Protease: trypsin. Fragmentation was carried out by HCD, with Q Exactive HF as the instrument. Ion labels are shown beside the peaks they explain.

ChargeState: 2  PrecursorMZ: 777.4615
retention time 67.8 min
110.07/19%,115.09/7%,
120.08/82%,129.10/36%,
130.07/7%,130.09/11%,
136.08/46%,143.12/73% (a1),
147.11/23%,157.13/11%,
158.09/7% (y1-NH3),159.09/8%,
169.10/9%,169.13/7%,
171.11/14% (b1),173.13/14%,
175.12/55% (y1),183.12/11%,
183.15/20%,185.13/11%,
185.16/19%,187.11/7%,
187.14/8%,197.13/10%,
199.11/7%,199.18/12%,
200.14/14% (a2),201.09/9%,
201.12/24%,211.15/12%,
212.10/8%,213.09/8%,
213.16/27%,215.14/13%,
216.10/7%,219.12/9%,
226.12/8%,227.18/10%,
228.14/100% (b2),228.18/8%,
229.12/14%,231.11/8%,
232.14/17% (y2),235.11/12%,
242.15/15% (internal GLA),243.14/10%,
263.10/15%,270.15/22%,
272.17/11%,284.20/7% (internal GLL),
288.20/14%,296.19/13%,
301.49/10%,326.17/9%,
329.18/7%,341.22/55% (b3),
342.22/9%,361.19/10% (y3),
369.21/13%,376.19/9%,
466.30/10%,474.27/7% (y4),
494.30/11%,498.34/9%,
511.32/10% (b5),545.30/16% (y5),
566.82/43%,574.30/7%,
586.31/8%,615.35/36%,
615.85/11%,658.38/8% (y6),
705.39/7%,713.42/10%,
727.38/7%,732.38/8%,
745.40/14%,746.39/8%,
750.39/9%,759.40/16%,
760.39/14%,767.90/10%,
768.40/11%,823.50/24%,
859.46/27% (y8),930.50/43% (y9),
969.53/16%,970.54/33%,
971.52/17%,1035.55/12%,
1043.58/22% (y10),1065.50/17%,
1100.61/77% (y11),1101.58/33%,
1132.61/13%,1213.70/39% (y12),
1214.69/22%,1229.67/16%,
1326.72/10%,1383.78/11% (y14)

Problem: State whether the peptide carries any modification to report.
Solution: Yes, carbamidomethylation on the N-terminus.

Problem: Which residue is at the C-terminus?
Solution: Arginine, written R.

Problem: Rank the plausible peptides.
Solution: [Carbamidomethyl]-LGLLGLANSLAIEGR
Probability: 85%
Alternatives: -

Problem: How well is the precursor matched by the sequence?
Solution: That is an error of +9.5 ppm, since the calculated m/z is 777.4541.

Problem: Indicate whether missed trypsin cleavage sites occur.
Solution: None present.

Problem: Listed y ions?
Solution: y1, y2, y3, y4, y5, y6, y8, y9, y10, y11, y12 and y14.